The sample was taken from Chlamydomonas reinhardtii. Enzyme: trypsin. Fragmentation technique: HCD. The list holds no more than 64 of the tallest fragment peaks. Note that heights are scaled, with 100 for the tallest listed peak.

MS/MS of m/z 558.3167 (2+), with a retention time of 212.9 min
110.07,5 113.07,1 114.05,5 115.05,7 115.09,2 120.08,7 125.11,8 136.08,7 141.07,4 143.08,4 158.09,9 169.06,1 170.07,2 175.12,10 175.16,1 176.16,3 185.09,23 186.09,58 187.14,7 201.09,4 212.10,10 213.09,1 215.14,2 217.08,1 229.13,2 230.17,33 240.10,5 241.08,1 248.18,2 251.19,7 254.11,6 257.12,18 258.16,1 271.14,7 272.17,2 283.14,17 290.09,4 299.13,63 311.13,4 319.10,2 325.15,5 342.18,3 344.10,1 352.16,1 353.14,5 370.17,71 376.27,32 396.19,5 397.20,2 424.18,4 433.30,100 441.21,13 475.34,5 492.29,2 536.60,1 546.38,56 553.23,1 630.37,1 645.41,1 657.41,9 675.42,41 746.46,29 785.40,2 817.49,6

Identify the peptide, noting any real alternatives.
[+42.0106]-AANAAELGK[+229.1629], probability 0.99

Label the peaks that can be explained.
376.27 y1+, 433.30 y2+, 546.38 y3+, 675.42 y4+, 746.46 y5+, 817.49 y6+, 114.05 b1+, 185.09 b2+, 299.13 b3+, 370.17 b4+, 441.21 b5+, 657.41 y4-H2O+, 352.16 b4-H2O+, 353.14 b4-NH3+, 424.18 b5-NH3+, 553.23 b6-NH3+, 271.14 a3+, 342.18 a4+, 115.09 internal AA-CO, 143.08 internal AA, 158.09 internal AN-CO, 186.09 internal AN, 201.09 internal AE, 257.12 internal ANA, 230.17 cleaved tag

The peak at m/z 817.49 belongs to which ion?
Peak at m/z 817.49, assigned y6+: the last 6 residues (AAELGK), charge 1+.